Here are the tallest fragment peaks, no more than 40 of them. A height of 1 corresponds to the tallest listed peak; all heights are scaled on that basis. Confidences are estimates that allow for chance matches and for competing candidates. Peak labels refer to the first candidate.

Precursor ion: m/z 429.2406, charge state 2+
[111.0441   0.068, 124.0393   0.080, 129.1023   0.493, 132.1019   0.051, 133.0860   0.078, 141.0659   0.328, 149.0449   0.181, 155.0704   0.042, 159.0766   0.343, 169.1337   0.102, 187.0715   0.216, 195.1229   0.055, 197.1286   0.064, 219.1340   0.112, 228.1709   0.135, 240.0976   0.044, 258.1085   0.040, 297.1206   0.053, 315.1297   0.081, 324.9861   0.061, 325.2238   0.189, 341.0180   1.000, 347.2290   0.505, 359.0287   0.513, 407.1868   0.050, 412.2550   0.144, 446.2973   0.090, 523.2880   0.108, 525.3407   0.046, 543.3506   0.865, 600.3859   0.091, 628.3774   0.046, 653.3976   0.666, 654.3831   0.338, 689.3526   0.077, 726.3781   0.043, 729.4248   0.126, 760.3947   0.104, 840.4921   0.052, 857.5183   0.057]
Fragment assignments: 132.1019 = y1+, 219.1340 = y2+, 347.2290 = y3+, 446.2973 = y4+, 543.3506 = y5+, 187.0715 = b2+, 315.1297 = b3+, 726.3781 = b7+, 525.3407 = y5-H2O+, 653.3976 = y6-H2O+, 654.3831 = y6-NH3+, 297.1206 = b3-H2O+, 159.0766 = a2+, 169.1337 = internal PV-CO, 197.1286 = internal PV, 228.1709 = internal VK, 240.0976 = internal EQ-H2O, 258.1085 = internal EQ, 325.2238 = internal PVK, 412.2550 = internal PVKS
Proposed sequence: GEQPVKSL
Match confidence: near certain, 99%
Close rivals: -
Modifications: none
Chemical formula: C37H64N10O13
Theoretical neutral mass: 856.4654 Da
Share of listed intensity explained: 53%
Backbone bonds with an ion: 6 of 7
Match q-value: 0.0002
Protein match: Phosphoribosylformylglycinamidine synthase (PFAS, O15067)
Location: 726-733
Species: Homo sapiens

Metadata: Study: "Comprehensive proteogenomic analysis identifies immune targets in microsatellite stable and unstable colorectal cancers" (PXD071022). The sample originates from Homo sapiens. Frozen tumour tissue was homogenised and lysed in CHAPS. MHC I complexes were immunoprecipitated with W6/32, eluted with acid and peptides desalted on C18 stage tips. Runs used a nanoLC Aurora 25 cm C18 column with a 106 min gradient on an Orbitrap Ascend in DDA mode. A protease was not used on the sample before the peptides were measured. Note that the instrument was Orbitrap Ascend.